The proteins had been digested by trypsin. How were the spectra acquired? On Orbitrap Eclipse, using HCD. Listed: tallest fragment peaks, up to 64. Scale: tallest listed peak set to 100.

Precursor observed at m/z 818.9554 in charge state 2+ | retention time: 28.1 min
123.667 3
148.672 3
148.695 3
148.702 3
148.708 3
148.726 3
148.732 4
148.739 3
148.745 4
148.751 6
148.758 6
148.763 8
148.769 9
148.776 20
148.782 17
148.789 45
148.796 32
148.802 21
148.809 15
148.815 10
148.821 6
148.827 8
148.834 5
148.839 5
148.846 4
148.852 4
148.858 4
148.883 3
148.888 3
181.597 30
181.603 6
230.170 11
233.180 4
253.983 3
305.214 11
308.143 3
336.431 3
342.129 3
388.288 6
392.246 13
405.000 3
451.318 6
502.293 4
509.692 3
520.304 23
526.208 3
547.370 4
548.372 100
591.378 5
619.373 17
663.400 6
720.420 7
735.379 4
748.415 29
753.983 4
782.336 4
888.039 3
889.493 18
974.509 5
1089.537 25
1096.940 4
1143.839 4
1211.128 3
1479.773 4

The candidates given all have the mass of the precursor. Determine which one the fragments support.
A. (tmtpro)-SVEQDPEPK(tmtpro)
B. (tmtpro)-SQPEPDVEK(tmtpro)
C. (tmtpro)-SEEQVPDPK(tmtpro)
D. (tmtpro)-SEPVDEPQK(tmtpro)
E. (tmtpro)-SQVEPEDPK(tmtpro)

It is E, (tmtpro)-SQVEPEDPK(tmtpro).

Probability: 99%
Interpreted peaks:
305.21 tag ion
342.13 int PED
392.25 b1
451.32 y1
502.29 b2-H2O
520.30 b2
548.37 y2
591.38 a3
619.37 b3
663.40 y3
720.42 a4
748.42 b4
889.49 y5
974.51 b6
1089.54 b7